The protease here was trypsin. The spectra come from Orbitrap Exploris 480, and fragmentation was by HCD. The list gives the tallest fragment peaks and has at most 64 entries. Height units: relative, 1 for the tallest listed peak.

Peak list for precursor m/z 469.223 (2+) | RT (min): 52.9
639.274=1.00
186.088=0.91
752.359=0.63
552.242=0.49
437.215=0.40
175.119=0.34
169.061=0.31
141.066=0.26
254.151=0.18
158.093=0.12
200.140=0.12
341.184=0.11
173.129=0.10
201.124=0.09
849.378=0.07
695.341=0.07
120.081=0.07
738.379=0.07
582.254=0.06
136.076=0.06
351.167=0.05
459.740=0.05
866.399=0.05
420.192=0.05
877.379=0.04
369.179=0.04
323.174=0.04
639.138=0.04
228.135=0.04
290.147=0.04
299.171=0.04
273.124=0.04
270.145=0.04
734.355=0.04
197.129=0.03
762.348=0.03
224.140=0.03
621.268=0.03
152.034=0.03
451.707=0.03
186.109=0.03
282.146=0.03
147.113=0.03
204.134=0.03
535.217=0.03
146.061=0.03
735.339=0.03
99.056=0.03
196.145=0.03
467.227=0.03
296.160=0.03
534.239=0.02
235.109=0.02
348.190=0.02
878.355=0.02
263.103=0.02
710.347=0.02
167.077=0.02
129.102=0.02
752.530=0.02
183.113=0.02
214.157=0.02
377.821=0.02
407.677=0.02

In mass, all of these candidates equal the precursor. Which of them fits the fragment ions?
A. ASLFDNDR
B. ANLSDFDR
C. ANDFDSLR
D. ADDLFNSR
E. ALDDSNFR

B, ANLSDFDR. Ion matches (b and y): 3 for A, 9 for B, 4 for C, 2 for D and 2 for E.

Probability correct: 99%
Identified fragments: 639.274 [y5], 186.088 [b2], 752.359 [y6], 552.242 [y4], 437.215 [y3], 175.119 [y1], 169.061 [b2-NH3], 158.093 [a2], 200.140 [int. NL-CO], 173.129 [int. LS-CO], 201.124 [int. LS], 849.378 [y7-NH3], 120.081 [immonium F], 866.399 [y7], 420.192 [y3-NH3], 369.179 [b4-NH3], 228.135 [int. NL], 290.147 [y2], 299.171 [b3], 734.355 [y6-H2O], 621.268 [y5-H2O], 282.146 [b3-NH3], 535.217 [y4-NH3], 735.339 [y6-NH3], 235.109 [int. DF-CO], 263.103 [int. DF], 183.113 [int. LS-H2O]